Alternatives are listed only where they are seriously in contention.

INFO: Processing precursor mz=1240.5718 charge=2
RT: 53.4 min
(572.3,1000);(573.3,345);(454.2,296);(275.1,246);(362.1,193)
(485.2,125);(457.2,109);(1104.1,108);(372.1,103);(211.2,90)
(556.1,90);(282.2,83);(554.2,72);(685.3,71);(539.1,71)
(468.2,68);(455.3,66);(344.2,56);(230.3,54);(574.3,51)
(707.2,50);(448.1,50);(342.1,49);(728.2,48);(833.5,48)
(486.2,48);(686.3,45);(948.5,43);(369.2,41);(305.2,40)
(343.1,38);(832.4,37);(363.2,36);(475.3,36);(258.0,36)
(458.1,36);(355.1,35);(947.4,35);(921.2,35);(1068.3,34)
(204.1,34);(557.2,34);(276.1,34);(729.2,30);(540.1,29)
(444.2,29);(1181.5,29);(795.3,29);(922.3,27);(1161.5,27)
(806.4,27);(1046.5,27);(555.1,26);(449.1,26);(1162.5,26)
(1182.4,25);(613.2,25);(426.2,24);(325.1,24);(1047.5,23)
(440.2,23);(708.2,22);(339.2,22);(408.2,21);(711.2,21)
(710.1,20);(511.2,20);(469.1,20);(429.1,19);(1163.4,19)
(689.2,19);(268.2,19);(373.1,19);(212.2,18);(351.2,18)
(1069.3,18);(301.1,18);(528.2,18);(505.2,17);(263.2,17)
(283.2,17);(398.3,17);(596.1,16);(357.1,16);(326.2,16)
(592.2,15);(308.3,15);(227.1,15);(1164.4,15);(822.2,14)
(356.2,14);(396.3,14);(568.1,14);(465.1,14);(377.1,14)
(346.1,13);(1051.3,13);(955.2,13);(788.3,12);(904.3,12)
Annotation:
ion	m/z
y2+ +GK	204.1
y3+ +T	305.2
y4+ +G	362.1
y5+ +I	475.3
y6+ +P	572.3
y7+ +I	685.3
y8+ +F	832.4
y9+ +D	947.4
y10+ +V	1046.5
y11+ +D	1161.5
b2+ +C(cam)N	275.1
b3+ +P	372.1
b4+ +L	485.2
b5+ +A	556.1
b6+ +G	613.2
b7+ +D	728.2
y6-H2O+	554.2
b2-NH3+	258.0
b3-NH3+	355.1
b4-NH3+	468.2
b5-NH3+	539.1
b7-NH3+	711.2
a4+	457.2
y4+ M+1	363.2
b3+ M+1	373.1
b4-NH3+ M+1	469.1
b4+ M+1	486.2
b5-NH3+ M+1	540.1
y6-H2O+ M+1	555.1
b5+ M+1	557.2
y6+ M+1	573.3
Candidate peptides:
* C(cam)NPLAGDPEDSYDVDFIPIGTGK (99%)
Molecular formula: C108H162N26O39S | Bond coverage: 16 of 22 | Protein match: Kanosamine-6-phosphate phosphatase (ntdB, O07565) | Protein positions: 187-209 | Taxon: Bacillus subtilis | Precursor neutral mass: 2479.129 Da

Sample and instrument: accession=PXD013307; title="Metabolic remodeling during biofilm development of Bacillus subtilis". The sample analysed here came from Bacillus subtilis subsp. subtilis NCIB 3610 = ATCC 6051 = DSM 10. The sample: strain: NCIB 3610; material: pellicle biofilm cells; time: 28 h. Proteins were digested with trypsin. Fragmentation by HCD. Expect fragment mass errors of up to 0.5 m/z.